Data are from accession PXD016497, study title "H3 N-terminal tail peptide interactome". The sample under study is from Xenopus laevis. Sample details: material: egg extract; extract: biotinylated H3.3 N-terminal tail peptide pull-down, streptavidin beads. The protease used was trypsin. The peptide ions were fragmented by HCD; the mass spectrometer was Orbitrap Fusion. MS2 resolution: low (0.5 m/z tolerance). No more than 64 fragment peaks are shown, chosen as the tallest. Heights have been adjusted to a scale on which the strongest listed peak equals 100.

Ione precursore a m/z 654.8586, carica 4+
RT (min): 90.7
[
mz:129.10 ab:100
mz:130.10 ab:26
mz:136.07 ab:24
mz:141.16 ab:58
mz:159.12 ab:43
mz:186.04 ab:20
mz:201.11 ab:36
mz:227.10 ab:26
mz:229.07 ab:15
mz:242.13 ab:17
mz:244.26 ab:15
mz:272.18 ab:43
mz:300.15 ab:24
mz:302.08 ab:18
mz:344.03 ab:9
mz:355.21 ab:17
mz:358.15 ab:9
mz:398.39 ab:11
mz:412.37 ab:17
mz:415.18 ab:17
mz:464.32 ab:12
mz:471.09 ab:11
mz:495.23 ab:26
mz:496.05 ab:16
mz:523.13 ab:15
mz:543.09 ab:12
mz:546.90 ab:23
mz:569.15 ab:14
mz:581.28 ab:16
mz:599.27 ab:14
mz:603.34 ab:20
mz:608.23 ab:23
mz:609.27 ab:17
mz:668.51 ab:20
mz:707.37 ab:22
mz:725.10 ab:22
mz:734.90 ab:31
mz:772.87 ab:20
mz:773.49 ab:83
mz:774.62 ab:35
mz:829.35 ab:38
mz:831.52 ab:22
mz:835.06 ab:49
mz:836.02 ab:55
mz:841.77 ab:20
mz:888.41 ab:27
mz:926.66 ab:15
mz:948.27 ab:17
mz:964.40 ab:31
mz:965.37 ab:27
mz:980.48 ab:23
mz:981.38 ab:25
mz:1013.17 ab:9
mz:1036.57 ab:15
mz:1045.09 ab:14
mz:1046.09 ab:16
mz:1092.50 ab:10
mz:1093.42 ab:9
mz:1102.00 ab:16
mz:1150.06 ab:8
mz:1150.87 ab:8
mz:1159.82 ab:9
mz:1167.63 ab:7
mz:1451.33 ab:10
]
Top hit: IWDLEGKIIVDELKQEVISSSSK [99%]
Chemical formula: C117H194N28O39 | Calculated mass: 2615.4058 Da | Matched intensity: 48% | Cleavages seen: 15 of 22 | Observed mass: 2615.405 Da | Stretches of unproven order: G6-K7, I9-V10, D11-E12, S19-K23
Peak annotations:
495.23	y5
608.23	y6
707.37	y7
836.02	y8
964.40	y9
1092.50	y10
546.90	y10(2+)
603.34	y11(2+)
831.52	y15(2+)
888.41	y16(2+)
980.48	y18(2+)
1045.09	y19(2+)
1102.00	y20(2+)
734.90	y20(3+)
773.49	y21(3+)
835.06	y22(3+)
300.15	b2
415.18	b3
1167.63	b10
129.10	y1-18
1150.06	y21-18(2+)
272.18	a2
159.12	imm. W